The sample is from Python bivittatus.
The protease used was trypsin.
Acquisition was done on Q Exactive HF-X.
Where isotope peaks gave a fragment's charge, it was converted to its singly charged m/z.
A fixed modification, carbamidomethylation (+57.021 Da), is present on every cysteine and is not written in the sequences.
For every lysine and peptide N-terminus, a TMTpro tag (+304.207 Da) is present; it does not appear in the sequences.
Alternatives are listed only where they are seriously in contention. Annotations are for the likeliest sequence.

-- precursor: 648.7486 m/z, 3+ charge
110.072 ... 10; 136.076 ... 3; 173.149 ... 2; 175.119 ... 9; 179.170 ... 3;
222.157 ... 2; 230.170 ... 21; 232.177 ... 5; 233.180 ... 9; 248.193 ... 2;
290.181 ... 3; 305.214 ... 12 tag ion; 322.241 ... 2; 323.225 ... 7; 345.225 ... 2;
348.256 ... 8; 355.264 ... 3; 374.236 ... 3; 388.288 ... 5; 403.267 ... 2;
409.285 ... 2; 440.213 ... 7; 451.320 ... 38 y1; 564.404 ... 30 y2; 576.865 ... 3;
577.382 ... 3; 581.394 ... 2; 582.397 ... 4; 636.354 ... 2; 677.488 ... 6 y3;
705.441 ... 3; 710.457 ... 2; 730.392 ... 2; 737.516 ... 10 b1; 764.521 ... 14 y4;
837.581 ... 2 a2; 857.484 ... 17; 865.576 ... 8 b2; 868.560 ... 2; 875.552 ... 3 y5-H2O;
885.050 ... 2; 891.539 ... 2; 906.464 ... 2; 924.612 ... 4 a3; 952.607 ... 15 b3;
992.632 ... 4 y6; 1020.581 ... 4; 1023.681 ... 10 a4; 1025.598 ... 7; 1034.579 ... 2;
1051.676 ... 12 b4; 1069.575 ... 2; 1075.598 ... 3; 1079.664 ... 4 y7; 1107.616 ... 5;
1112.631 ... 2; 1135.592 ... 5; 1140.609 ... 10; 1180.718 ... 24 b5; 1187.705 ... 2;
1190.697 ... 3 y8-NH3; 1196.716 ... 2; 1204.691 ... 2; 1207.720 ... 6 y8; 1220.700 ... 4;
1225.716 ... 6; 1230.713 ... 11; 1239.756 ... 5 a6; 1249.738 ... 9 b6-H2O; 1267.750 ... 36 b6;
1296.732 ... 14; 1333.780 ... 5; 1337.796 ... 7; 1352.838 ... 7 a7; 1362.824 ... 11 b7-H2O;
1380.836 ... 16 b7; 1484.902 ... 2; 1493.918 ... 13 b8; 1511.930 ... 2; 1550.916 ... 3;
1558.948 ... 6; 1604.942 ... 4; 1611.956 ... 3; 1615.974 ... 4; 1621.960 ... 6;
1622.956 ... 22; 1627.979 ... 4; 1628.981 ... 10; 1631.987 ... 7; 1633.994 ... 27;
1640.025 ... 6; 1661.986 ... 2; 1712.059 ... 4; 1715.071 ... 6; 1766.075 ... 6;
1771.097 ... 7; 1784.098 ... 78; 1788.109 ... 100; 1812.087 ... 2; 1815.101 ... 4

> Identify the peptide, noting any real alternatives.
KQSVESILK (prob. 0.99)

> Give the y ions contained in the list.
y1, y2, y3, y4, y6, y7 and y8.

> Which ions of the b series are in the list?
b1, b2, b3, b4, b5, b6, b7 and b8.

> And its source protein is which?
Phosphoglucomutase-1 (PGM1, A0A9F2PLB6), residues 406 to 414.